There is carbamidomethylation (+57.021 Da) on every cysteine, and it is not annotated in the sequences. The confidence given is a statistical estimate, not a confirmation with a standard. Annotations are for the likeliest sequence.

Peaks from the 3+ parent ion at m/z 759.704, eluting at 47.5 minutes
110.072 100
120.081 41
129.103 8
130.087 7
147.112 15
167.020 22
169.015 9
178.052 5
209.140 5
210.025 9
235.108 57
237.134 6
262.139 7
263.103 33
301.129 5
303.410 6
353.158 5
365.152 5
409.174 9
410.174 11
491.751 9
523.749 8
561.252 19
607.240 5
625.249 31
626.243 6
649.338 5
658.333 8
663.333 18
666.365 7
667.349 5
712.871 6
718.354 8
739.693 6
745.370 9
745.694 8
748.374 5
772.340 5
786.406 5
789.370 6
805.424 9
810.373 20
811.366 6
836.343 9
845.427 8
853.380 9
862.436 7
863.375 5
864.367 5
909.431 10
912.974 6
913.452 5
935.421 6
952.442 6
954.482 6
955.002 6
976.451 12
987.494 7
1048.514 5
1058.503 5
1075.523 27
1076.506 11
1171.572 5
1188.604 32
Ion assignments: 147.112 -> y(1), 262.139 -> y(2), 409.174 -> y(3), 625.249 -> y(5), 853.380 -> y(7), 952.442 -> y(8), 263.103 -> b(2), 410.174 -> b(3), 863.375 -> b(7), 976.451 -> b(8), 1075.523 -> b(9), 1188.604 -> b(10), 663.333 -> b(11)^2, 712.871 -> b(12)^2, 129.103 -> y(1)-18, 130.087 -> y(1)-17, 561.252 -> y(5)-64, 789.370 -> y(7)-64, 836.343 -> y(7)-17, 935.421 -> y(8)-17, 607.240 -> b(5)-18, 1058.503 -> b(9)-17, 1171.572 -> b(10)-17, 235.108 -> a(2), 209.140 -> int(HV-28), 237.134 -> int(HV), 353.158 -> int(TNH), 110.072 -> Imm-H, 120.081 -> Imm-F
Suggested sequence: DFFTNHTLVLHVAR[Deamidated]SEM[Oxidation]DK
Match probability: 0.99
Close rivals: none close
Mods: citrullination on R14 and oxidation on M17
Formula: C100H153N27O32S
Share of listed intensity explained: 65%
Bonds covered: 12 of 18
Source protein: Protein-arginine deiminase type-4 (PADI4, Q9UM07)
Protein positions: 192-210
Protein's organism: Homo sapiens
Residues the ladder does not order: D1-F2, T4-T7, A13-R14, S15-E16

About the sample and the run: The digestion used trypsin. The spectra come from Q Exactive, and fragmentation was by HCD.